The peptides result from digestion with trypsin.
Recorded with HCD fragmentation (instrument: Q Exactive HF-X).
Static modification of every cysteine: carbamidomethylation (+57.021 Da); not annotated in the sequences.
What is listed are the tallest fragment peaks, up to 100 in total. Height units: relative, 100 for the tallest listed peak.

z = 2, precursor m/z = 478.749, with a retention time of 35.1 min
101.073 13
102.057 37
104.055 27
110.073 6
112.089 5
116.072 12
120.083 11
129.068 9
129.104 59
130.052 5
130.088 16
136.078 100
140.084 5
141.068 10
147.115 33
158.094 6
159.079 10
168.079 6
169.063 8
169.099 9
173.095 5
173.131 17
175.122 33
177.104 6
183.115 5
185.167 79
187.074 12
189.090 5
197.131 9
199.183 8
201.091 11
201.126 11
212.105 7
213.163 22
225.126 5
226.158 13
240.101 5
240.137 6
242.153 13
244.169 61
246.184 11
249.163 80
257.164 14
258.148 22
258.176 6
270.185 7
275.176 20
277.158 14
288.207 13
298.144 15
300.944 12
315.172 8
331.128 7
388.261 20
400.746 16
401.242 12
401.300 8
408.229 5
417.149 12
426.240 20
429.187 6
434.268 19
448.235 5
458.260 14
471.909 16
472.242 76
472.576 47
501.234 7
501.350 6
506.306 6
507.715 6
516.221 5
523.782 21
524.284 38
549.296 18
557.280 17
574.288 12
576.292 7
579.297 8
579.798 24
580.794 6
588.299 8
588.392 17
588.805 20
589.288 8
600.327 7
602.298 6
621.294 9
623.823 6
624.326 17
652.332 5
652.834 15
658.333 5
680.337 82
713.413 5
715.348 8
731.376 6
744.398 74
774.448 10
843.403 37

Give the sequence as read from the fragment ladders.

A precursor at m/z 478.749 with charge 2+ means a neutral mass of 955.483 Da.

y ladder from the C-terminus, baseline water + proton = 19.018:
y1 147.115: +128.097 = K
y2 246.184: +99.069 = V
y4 434.268: +188.084 = a mass that would fit S + T
y5 549.296: +115.028 = D
y6 680.337: +131.041 = M
y7 843.403: +163.066 = Y
Taking the last y ion from MH+ leaves 113.09 = L/I

Result: LYMD<188.084>VK, incomplete where a mass is shown. L = Leu or Ile.

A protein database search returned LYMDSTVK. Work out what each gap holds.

188.084 = ST (calculated 188.080)
Calculated mass 955.468 Da; observed 955.483 Da.

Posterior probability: 99%
Assignments: 147.115 (y1+), 246.184 (y2+), 434.268 (y4+), 549.296 (y5+), 680.337 (y6+), 843.403 (y7+), 277.158 (b2+), 129.104 (y1-H2O+), 130.088 (y1-NH3+), 249.163 (a2+), 104.055 (M immonium), 136.078 (Y immonium)
Probably co-isolated: KPAEMTGESLIQK [z=3] - 226.158 (b2+), 275.176 (y2+), 388.261 (y3+), 426.240 (b4+), 501.350 (y4+), 557.280 (b5+), 658.333 (b6+), 774.448 (y7+)